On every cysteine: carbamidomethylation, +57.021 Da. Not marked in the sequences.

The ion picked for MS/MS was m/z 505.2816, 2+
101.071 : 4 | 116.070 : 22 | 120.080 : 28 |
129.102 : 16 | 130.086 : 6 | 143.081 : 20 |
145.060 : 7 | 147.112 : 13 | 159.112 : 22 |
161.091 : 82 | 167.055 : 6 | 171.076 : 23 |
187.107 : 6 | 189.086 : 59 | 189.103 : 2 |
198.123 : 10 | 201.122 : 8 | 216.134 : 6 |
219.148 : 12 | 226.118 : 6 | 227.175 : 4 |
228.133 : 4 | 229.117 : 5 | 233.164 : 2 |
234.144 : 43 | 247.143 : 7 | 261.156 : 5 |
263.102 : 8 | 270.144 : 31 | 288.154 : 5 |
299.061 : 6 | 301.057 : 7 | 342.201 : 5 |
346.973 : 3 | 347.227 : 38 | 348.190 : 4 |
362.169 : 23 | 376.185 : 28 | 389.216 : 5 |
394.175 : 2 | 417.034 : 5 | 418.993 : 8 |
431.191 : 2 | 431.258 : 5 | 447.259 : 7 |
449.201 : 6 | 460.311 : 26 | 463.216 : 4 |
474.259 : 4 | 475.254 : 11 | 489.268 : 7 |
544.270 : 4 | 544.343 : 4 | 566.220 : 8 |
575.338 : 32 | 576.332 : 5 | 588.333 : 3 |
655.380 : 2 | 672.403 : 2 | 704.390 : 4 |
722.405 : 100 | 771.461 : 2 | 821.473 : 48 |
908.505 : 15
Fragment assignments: y1 +K at 147.11, y2 +S at 234.14, y3 +L at 347.23, y4 +I at 460.31, y5 +D at 575.34, y6 +F at 722.41, y7 +V at 821.47, y8 +S at 908.51, b2 +TS at 189.09, b3 +V at 288.15, y1-H2O at 129.10, y1-NH3 at 130.09, y2-H2O at 216.13, y6-H2O at 704.39, b2-H2O at 171.08, b3-H2O at 270.14, a2 at 161.09, internal SV-CO at 159.11, internal SV at 187.11, internal LS at 201.12, internal VF-CO at 219.15, internal IL at 227.18, internal DI at 229.12, internal VF at 247.14, internal FD at 263.10, internal DIL at 342.20, internal VFD at 362.17, internal FDI at 376.19, internal SVFD at 449.20, internal VFDI at 475.25, internal FDIL at 489.27, Imm-F at 120.08
Best match: TSVFDILSK [0.99]
Mods: none
Chemical formula: C46H76N10O15
Calculated mass: 1008.5492 Da
Error: -0.5 ppm
Bond coverage: 8 of 8
Taxon: Dictyostelium discoideum
Precursor neutral mass: 1008.549 Da

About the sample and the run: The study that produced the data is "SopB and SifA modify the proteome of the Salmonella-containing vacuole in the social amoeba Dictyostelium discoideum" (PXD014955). The study covers Dictyostelium discoideum and Salmonella enterica subsp. enterica serovar Typhimurium str. 14028S. Sample conditions: fraction: gel slice 4. The protease here was trypsin. MS instrument: Q Exactive | fragmentation: HCD.